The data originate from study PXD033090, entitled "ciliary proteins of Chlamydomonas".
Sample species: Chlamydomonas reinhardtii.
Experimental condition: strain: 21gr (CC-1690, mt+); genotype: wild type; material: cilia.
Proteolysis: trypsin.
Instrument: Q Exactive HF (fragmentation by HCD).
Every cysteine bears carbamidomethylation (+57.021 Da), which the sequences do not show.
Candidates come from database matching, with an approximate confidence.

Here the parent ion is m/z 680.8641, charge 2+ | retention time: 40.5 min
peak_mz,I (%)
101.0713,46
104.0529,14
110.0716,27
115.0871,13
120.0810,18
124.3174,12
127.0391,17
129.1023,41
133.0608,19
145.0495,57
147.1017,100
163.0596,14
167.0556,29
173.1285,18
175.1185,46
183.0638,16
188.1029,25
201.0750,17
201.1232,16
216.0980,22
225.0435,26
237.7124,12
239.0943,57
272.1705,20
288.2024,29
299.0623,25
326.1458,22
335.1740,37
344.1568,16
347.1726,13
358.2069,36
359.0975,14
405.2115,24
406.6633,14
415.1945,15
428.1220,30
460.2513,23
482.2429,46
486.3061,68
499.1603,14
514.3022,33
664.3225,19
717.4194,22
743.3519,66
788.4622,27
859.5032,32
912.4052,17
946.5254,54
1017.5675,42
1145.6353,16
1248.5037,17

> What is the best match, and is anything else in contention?
NTQASAATSQLLR
Certainty: 0.99

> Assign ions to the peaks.
101.07,imm. Q
175.12,y1
188.10,a2
216.10,b2
288.20,y2
326.15,b3-H2O
344.16,b3
415.19,b4
717.42,y6
788.46,y7
859.50,y8
946.53,y9
1017.57,y10
1145.64,y11

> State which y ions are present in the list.
y1, y2, y6, y7, y8, y9, y10 and y11.